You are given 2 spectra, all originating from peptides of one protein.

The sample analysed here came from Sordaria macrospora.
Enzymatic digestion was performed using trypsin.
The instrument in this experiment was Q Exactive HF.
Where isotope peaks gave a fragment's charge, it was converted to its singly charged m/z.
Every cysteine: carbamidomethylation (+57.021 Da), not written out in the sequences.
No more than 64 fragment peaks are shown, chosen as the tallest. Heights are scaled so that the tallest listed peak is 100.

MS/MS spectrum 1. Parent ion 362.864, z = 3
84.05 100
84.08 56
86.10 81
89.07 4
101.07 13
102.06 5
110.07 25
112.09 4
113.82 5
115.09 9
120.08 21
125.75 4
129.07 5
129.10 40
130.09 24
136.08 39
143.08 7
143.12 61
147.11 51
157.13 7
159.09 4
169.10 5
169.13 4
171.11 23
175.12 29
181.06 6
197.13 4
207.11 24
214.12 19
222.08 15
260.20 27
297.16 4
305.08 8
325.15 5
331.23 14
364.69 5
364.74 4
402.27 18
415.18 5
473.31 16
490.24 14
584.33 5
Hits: {"AVEDAQAAALK": "99%"}
Fragment assignments: 84.05 E-H2O immonium, 86.10 L/I immonium, 143.12 a2, 84.08 K-NH3 immonium, 147.11 y1, 129.10 y1-H2O, 260.20 y2, 130.09 y1-NH3, 171.11 b2, 214.12 internal AAA, 402.27 y4, 473.31 y5, 331.23 y3, 101.07 Q immonium, 102.06 E immonium, 584.33 y6-NH3, 415.18 b4

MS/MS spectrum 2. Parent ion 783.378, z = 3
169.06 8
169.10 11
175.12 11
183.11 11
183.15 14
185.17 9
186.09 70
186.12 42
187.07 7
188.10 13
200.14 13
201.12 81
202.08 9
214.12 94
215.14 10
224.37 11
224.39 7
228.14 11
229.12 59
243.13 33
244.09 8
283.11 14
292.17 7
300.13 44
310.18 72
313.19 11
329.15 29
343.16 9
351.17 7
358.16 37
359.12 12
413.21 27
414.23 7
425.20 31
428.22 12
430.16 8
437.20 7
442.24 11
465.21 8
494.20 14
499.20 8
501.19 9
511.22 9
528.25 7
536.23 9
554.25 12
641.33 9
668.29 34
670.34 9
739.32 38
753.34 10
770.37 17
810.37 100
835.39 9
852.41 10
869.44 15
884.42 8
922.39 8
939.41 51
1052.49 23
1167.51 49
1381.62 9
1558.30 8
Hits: {"ANNLDIEVVNVDLEAANEDYK": "99%"}
Fragment assignments: 810.37 y7, 214.12 internal VN, 201.12 internal LD-CO, 310.18 y2, 186.09 b2, 229.12 internal LD, 939.41 y8, 1167.51 y10, 300.13 b3, 186.12 internal VN-CO, 739.32 y6, 358.16 internal DIE, 668.29 y5, 243.13 internal IE, 425.20 y3, 329.15 internal NVD, 413.21 b4, 1052.49 y9, 770.37 b7, 869.44 b8, 283.11 b3-NH3, 200.14 internal NL-CO, 359.12 internal NED, 554.25 y4, 428.22 internal VNVD, 228.14 internal NL, 313.19 internal VVN, 215.14 internal IE-CO, 753.34 b7-NH3, 852.41 b8-NH3, 536.23 y4-H2O, 641.33 b6, 343.16 internal NLD, 511.22 b5-NH3, 169.06 b2-NH3, 430.16 internal ANED, 244.09 internal NE, 292.17 y2-H2O, 528.25 b5

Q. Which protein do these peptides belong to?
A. Uncharacterized protein (SMACR_02671, A0A8S9A356).

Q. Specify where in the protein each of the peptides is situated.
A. ANNLDIEVVNVDLEAANEDYK (24-44), AVEDAQAAALK (125-135).

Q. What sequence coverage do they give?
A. The peptides cover 32 of the 403 residues, i.e. 8%.